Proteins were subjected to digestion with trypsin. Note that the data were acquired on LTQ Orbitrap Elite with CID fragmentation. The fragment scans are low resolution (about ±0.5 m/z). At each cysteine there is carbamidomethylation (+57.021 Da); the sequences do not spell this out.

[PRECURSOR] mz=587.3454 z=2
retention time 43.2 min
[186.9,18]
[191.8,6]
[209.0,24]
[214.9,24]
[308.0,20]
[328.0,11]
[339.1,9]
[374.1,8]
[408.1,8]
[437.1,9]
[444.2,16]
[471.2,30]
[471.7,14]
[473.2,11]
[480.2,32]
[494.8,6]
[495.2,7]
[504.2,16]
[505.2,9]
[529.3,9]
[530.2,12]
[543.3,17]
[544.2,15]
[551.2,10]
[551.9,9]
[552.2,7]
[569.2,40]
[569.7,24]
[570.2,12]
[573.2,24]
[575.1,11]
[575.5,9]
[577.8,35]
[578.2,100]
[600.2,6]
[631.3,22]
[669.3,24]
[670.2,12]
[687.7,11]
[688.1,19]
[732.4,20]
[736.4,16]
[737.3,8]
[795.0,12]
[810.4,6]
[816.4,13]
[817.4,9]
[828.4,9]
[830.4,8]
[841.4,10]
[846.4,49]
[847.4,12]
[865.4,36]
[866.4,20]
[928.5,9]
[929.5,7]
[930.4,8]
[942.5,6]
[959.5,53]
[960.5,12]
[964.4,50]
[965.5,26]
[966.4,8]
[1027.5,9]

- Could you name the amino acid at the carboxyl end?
  Lysine, symbol K.

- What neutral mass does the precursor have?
  Applying (m/z − 1.00728) × 2 yields 1172.676 Da.

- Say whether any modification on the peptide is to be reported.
  No.

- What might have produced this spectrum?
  {"TLINTSAVQVK": "firm"}

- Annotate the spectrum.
  * 374.1 = y3
* 473.2 = y4
* 480.2 = y9(2+)
* 543.3 = b5
* 578.2 = p-18(2+)
* 631.3 = y6
* 732.4 = y7
* 828.4 = y8-18
* 846.4 = y8
* 847.4 = y8+i
* 928.5 = b9
* 942.5 = y9-17
* 959.5 = y9
* 960.5 = y9+i
* 1027.5 = b10

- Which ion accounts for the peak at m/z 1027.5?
  Peak m/z 1027.5 -> b10: the first 10 residues (TLINTSAVQV), charge 1+.

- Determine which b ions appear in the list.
  b5, b9 and b10.

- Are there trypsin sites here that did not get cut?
  The peptide contains none.